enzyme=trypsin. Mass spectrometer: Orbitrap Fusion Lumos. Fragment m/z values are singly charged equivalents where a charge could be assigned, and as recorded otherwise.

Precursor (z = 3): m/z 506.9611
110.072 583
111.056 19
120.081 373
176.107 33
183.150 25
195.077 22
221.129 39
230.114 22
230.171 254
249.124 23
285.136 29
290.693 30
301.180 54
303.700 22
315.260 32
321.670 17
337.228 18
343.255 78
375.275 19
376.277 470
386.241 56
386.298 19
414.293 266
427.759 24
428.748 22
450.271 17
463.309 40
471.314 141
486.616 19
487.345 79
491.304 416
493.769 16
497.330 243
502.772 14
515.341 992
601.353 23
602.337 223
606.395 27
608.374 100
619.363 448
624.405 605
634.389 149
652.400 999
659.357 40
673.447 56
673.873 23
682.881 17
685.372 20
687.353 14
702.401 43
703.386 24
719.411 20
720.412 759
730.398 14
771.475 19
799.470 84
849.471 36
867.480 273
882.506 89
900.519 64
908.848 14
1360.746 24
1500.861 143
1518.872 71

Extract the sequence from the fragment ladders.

The neutral mass calculated from the precursor m/z 506.9611 and charge 3+ is 1517.861 Da.

y series, reading in from the C-terminus, initial value water plus a proton (19.018):
y1 376.277: +357.259 = K(+229.16)
y2 491.304: +115.027 = D
y3 619.363: +128.059 = Q
y4 720.412: +101.049 = T
y5 867.480: +147.068 = F
Between the last y ion and the whole peptide (MH+): 651.39 = an unread stretch

Series: b; read from: N-terminus; start: a proton (1.007):
b1 343.255: +342.248 = L/I with the terminal +229.16
b2 414.293: +71.038 = A
b3 515.341: +101.048 = T
b4 652.400: +137.059 = H
b5 799.470: +147.070 = F
b6 900.519: +101.049 = T
Taking water and the last b ion from MH+ leaves 600.34 = an unread stretch

The peptide (+229.16)-LATHFTQDK(+229.16) is the match, with a theoretical mass of 1517.861 Da. Telling L from I takes more than these masses.

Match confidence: 99%
Peak annotations: 110.07 = imm(H); 120.08 = imm(F); 221.13 = internal FT-28; 230.11 = internal TQ; 230.17 = tag ion; 249.12 = internal FT; 285.14 = internal HF; 301.18 = y3-18(2+); 315.26 = a1; 343.26 = b1; 376.28 = y1; 386.30 = a2; 414.29 = b2; 487.35 = a3; 491.30 = y2; 493.77 = y6-18(2+); 497.33 = b3-18; 502.77 = y6(2+); 515.34 = b3; 601.35 = y3-18; 602.34 = y3-17; 619.36 = y3; 624.41 = a4; 634.39 = b4-18; 652.40 = b4; 702.40 = y4-18; 703.39 = y4-17; 720.41 = y4; 771.48 = a5; 799.47 = b5; 849.47 = y5-18; 867.48 = y5; 882.51 = b6-18; 900.52 = b6; 1518.87 = precursor